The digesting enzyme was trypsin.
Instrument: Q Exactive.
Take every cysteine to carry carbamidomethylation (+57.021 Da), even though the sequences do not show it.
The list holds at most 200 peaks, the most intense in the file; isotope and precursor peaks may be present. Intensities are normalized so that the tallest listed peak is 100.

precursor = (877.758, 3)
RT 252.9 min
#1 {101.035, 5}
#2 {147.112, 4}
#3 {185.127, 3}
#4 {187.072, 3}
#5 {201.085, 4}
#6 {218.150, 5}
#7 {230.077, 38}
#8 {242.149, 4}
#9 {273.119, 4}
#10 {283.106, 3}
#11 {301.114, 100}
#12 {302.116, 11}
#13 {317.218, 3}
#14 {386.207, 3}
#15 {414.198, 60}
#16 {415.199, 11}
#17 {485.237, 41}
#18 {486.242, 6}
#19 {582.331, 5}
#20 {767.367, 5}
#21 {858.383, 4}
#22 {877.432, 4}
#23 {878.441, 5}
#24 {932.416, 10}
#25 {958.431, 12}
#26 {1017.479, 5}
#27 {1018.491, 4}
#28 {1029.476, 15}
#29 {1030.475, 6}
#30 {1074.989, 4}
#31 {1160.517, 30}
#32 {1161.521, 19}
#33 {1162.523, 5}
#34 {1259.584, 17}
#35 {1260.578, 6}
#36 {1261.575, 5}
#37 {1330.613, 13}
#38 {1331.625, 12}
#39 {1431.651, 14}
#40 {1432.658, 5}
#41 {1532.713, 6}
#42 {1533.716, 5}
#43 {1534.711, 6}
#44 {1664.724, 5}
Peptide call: (+43.01)-GEAIAIGIAEMTTAVMATCDHGAVAK
P(correct): 0.90
Elemental formula: C109H183N31O38S3; Measured neutral mass: 2630.252 Da; Order taken from the database: G7-I8, A9-M11, T18-D20, H21-A23
Assigned peaks:
147.112 → y1 +K
218.150 → y2 +A
317.218 → y3 +V
582.331 → y6 +HGA
958.431 → y9 +TCD
1029.476 → y10 +A
1160.517 → y11 +M
1259.584 → y12 +V
1330.613 → y13 +A
1431.651 → y14 +T
1532.713 → y15 +T
932.416 → y18^2 +AEM
1017.479 → y20^2 +GI
101.035 → b1 +(+43.01)-G
230.077 → b2 +E
301.114 → b3 +A
414.198 → b4 +I
485.237 → b5 +A
283.106 → b3-H2O
273.119 → a3
185.127 → internal AI
201.085 → internal EA
242.149 → internal AIG
302.116 → b3 iso1
415.199 → b4 iso1
486.242 → b5 iso1
1030.475 → y10 iso1
1161.521 → y11 iso1
1162.523 → y11 iso2
1260.578 → y12 iso1
1261.575 → y12 iso2
1331.625 → y13 iso1
1432.658 → y14 iso1
1533.716 → y15 iso1
1534.711 → y15 iso2